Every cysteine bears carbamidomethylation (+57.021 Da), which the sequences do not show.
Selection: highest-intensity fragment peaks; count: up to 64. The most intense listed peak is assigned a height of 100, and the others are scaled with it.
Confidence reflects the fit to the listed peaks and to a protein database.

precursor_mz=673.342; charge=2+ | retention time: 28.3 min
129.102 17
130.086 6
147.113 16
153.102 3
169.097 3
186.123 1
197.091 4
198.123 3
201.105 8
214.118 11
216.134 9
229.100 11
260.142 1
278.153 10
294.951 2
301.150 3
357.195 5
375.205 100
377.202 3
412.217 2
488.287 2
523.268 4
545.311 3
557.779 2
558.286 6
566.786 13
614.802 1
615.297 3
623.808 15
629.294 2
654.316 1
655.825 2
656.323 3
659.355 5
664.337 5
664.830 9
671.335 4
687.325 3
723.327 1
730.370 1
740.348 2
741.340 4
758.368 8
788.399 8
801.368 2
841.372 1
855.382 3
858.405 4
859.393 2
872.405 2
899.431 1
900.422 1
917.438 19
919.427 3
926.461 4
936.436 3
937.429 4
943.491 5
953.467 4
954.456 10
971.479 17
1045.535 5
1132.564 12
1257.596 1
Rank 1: VNSKEENGIPMK (99%)
Modifications: none | Chemical formula: C56H96N16O20S | Bonds covered: 11 of 11 | Protein's organism: Homo sapiens | Neutral mass: 1344.669 Da | Order taken from the database: none
Annotated peaks: 129.102: y1-18, 130.086: y1-17, 147.113: y1, 186.123: a2, 197.091: b2-17, 198.123: int(SK-18), 201.105: int(PM-28), 214.118: b2, 216.134: int(SK), 229.100: int(PM), 260.142: y2-18, 278.153: y2, 301.150: b3, 357.195: y3-18, 375.205: y3, 412.217: b4-17, 488.287: y4, 523.268: y9^2, 545.311: y5, 557.779: y10-18^2, 558.286: b5, 566.786: y10^2, 614.802: y11-18^2, 615.297: y11-17^2, 623.808: y11^2, 659.355: y6, 664.337: precursor-18^2, 664.830: precursor-17^2, 687.325: b6, 788.399: y7, 801.368: b7, 841.372: b8-17, 899.431: y8-18, 917.438: y8, 953.467: b9-18, 954.456: b9-17, 971.479: b9, 1045.535: y9, 1132.564: y10

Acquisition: The sample under study is from Homo sapiens. Peptides were generated by digestion with trypsin. Peptides were fragmented with HCD.